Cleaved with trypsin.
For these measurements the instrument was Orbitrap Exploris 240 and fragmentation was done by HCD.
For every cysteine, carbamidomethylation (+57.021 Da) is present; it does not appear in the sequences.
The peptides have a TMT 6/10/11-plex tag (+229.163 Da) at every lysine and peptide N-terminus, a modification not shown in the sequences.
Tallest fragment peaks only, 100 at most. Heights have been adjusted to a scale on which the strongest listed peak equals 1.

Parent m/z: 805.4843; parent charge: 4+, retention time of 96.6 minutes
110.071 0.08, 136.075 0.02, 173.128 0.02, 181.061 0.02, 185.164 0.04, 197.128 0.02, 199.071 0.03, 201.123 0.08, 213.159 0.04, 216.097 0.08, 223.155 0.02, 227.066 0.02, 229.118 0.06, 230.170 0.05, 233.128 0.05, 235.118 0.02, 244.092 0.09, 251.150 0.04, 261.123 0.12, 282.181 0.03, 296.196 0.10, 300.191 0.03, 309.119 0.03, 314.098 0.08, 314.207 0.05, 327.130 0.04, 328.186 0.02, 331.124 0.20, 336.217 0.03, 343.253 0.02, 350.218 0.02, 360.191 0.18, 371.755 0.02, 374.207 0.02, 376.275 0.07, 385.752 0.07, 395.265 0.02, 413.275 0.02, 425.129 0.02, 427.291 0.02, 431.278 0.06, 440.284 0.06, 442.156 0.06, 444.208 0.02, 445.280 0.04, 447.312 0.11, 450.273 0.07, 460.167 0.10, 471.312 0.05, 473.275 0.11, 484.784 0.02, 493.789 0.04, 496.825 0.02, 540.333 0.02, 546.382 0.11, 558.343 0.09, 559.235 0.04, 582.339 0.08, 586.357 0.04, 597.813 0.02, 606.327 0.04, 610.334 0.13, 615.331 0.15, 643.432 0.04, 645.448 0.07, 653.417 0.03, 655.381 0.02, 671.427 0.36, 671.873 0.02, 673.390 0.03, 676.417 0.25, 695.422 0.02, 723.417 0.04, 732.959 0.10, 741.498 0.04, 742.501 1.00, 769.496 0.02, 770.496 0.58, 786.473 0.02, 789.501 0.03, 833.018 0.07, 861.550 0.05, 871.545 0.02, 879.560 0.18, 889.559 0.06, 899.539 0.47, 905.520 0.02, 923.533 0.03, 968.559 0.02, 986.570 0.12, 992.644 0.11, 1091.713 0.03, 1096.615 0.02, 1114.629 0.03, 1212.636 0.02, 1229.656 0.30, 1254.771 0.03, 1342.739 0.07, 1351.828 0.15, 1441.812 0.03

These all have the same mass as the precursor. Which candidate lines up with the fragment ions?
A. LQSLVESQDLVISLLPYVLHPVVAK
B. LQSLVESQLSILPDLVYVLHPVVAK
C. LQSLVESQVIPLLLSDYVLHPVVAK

Option A: LQSLVESQDLVISLLPYVLHPVVAK. How many b and y ions match? 29 for A, 20 for B and 20 for C.

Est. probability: 99%
Ion assignments: 110.071 imm. H, 136.075 imm. Y, 173.128 int. SL-CO, 185.164 int. LV-CO, 197.128 int. PV, 201.123 int. SL, 213.159 int. LV, 216.097 int. QS, 223.155 int. LH-CO, 229.118 int. VE, 230.170 whole tag, 233.128 int. PY-CO, 235.118 int. HP, 244.092 int. QD, 251.150 int. LH, 261.123 int. PY, 282.181 int. SLV-H2O, 296.196 int. PVV, 300.191 int. SLV, 314.207 int. ISL, 328.186 int. DLV, 331.124 int. SQD, 343.253 b1, 350.218 int. VLH, 360.191 int. PYV, 371.755 y5++, 374.207 int. LPY, 376.275 y1, 413.275 int. LVIS, 427.291 int. ISLL, 440.284 y6++, 444.208 int. VESQ, 447.312 y2, 460.167 int. ESQD, 471.312 b2, 473.275 int. LPYV, 496.825 y7++, 540.333 b3-H2O, 546.382 y3, 558.343 b3, 610.334 int. PYVLH, 643.432 a4, 645.448 y4, 653.417 b4-H2O, 671.427 b4, 676.417 y10++, 732.959 y11++, 742.501 y5, 770.496 b5, 789.501 y12++, 833.018 y13++, 871.545 a6, 879.560 y6, 889.559 y14++, 899.539 b6, 968.559 b7-H2O, 986.570 b7, 992.644 y7, 1091.713 y8, 1096.615 b8-H2O, 1114.629 b8, 1212.636 b9-NH3, 1229.656 b9, 1254.771 y9, 1342.739 b10, 1351.828 y10, 1441.812 b11